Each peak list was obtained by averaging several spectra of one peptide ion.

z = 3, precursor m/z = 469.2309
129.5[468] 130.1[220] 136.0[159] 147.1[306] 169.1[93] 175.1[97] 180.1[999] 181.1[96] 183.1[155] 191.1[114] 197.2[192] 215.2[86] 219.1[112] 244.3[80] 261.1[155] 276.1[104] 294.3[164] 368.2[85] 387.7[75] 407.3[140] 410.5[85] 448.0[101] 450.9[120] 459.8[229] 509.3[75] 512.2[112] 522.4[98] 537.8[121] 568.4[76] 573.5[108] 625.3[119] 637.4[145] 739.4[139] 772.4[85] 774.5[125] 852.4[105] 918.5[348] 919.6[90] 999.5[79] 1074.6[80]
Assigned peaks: 130.1 = y1-NH3 | 147.1 = y1 | 244.3 = b2-NH3 | 261.1 = b2 | 294.3 = y2 | 387.7 = y6^2+ | 407.3 = y3 | 450.9 = y8-H2O^2+ | 459.8 = y8^2+ | 509.3 = y9^2+ | 522.4 = y4 | 537.8 = y10^2+ | 573.5 = y11^2+ | 637.4 = y5 | 774.5 = y6 | 918.5 = y8 | 919.6 = y8 M+1 | 1074.6 = y10
Ranking: {"LM[Oxidation]AGVGSHDDLFK": "99%"}
Modifications: oxidation on M2
Explained intensity: 42%
Cleavages seen: 10 of 12
Order taken from the database: L1-M2, G6-S7

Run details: Sample species: Zea mays. Fragmentation by HCD. Expect fragment mass errors of up to 0.5 m/z.